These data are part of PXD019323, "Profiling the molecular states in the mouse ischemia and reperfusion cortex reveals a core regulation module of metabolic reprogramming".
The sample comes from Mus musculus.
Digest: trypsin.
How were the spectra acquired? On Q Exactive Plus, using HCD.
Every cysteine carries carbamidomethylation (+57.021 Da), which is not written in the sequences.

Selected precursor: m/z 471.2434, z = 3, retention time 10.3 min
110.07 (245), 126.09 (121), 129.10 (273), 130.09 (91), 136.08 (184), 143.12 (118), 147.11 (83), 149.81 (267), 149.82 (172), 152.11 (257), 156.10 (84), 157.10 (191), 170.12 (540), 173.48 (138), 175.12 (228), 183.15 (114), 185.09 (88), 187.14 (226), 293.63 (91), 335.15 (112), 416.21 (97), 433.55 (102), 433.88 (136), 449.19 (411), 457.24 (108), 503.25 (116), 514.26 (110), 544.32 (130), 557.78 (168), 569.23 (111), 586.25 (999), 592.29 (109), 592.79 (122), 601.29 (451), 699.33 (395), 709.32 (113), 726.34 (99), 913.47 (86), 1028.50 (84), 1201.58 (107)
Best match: LPSSNK(+86.04)IHNCR - 90%
Modified residues: hydroxyisobutyrylation on K6
Elemental formula: C58H98N20O19S
Calculated mass: 1410.7038 Da
Order not fixed by the main ion series: none
Fragment ions: 110.07 -> Imm-H; 157.10 -> internal PS-CO; 175.12 -> y1; 183.15 -> a2; 185.09 -> internal PS; 293.63 -> y4^2; 335.15 -> y2; 416.21 -> internal SNK(+86.04); 433.55 -> y10^3; 433.88 -> y10^3 13C; 449.19 -> y3; 457.24 -> y6^2; 503.25 -> internal SSNK(+86.04); 514.26 -> y7^2; 557.78 -> y8^2; 569.23 -> y4-NH3; 586.25 -> y4; 592.29 -> y9-H2O^2; 592.79 -> y9-H2O^2 13C; 601.29 -> y9^2; 699.33 -> y5; 913.47 -> y6; 1201.58 -> y9